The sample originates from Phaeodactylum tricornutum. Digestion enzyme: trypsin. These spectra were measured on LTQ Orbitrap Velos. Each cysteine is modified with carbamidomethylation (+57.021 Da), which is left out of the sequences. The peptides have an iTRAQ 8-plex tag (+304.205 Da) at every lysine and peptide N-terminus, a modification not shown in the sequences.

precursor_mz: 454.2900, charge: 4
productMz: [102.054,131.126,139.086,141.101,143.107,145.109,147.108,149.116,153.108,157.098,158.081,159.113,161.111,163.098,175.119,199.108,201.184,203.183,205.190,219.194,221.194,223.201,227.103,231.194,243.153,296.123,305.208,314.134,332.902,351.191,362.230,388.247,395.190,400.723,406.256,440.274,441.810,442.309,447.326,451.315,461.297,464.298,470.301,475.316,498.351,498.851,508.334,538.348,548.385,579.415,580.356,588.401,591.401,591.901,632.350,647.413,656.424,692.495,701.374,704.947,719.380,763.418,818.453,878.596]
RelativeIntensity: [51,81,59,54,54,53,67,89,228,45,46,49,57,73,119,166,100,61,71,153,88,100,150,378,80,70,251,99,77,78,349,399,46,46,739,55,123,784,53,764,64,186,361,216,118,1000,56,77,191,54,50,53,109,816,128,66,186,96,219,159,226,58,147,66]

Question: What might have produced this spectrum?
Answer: TPESVLKK
Estimated probability: 99%
Other contenders: nothing close

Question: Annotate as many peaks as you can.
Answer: 498.85 [y(3)^2+], 591.90 [y(5)^2+], 442.31 [y(2)^2+], 451.32 [y(1)], 406.26 [b(1)], 470.30 [y(7)^3+], 305.21 [tag ion], 719.38 [b(4)], 701.37 [b(4)-18], 475.32 [a(2)], 548.39 [y(4)^2+], 656.42 [y(6)^2+], 199.11 [internal-PE-28], 704.95 [y(7)^2+], 227.10 [internal-PE], 818.45 [b(5)], 632.35 [b(3)], 314.13 [internal-PES], 332.90 [y(3)^3+], 296.12 [internal-PES-18], 647.41 [y(6)-18^2+], 102.05 [imm(E)]

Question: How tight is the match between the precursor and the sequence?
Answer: The deviation from the calculated m/z of 454.2933 is -7.3 ppm.